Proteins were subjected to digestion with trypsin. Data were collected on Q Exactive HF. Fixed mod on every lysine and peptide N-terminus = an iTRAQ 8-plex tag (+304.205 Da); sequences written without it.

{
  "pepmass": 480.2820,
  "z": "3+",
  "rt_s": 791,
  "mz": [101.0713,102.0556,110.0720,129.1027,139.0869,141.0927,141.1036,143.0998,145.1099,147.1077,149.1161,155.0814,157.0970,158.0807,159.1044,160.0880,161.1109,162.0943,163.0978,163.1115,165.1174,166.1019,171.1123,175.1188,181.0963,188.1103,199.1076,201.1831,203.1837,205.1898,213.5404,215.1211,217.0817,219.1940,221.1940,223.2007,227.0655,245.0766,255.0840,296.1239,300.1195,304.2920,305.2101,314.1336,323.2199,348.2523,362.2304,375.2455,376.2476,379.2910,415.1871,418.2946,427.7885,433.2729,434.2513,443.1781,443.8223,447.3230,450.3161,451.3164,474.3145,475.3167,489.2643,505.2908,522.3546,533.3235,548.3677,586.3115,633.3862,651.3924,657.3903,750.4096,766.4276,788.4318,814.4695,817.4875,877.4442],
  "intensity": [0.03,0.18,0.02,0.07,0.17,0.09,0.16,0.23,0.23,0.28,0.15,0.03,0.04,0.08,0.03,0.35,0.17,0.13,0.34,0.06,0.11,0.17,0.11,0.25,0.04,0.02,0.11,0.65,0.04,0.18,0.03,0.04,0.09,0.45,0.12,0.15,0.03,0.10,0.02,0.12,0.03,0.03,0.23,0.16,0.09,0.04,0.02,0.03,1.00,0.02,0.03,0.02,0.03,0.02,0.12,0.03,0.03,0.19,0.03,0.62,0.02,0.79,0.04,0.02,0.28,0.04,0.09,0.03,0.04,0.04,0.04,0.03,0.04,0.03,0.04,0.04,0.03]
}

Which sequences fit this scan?
  AVPTDEAK | high, 99%

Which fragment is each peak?
102.0556 is E immonium | 296.1239 is PTD-H2O internal | 305.2101 is intact tag | 314.1336 is PTD internal | 348.2523 is a(1) | 376.2476 is b(1) | 443.1781 is PTDE internal | 447.3230 is a(2) | 451.3164 is y(1) | 475.3167 is b(2) | 522.3546 is y(2) | 633.3862 is y(3)-H2O | 651.3924 is y(3) | 766.4276 is y(4) | 788.4318 is b(5)

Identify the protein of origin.
small monomeric GTPase (A0A3Q1GCJ1), residues 133 to 140 (other genes whose proteins hold it: 3).

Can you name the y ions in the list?
y1, y2, y3 and y4.